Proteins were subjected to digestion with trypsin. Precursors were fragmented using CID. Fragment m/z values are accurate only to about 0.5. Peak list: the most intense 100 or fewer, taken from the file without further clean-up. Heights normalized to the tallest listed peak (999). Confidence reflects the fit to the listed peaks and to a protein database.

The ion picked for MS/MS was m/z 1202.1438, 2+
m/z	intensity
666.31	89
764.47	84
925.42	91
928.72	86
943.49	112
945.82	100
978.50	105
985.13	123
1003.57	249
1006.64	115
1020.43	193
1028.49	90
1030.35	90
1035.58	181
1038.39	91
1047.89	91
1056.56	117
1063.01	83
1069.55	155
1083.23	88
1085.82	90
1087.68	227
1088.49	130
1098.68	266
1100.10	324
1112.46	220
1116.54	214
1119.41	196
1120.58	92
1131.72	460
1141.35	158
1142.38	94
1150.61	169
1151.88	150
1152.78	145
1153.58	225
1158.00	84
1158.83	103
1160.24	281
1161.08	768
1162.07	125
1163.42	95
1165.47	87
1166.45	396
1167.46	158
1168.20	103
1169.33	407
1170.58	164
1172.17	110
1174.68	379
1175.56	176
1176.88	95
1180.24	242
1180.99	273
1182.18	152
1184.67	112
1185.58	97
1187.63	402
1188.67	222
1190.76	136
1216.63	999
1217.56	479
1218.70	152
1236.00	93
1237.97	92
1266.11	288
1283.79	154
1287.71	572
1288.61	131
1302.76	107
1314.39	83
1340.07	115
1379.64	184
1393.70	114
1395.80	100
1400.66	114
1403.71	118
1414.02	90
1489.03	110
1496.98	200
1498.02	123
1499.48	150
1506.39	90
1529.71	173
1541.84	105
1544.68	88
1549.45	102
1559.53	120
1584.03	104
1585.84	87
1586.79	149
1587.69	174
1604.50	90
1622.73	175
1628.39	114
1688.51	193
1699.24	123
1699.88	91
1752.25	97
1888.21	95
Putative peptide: TSLISAMLGEIAPVSGSDTSVVIR
Match probability: 0.45
Runners-up: TSLISAMLGEIAPVSGSDTSVVLR 0.45
Observed mass: 2402.273 Da
Fragment matches (first sequence): y12 at 1216.63 | y13 at 1287.71 | y12+i at 1217.56 | b12 at 1187.63 | b10 at 1003.57 | b12+i at 1188.67 | b11 at 1116.54 | y10 at 1020.43 | y16+i at 1587.69 | y15 at 1529.71 | y16 at 1586.79 | y13+i at 1288.61 | y14 at 1400.66 | y17 at 1699.88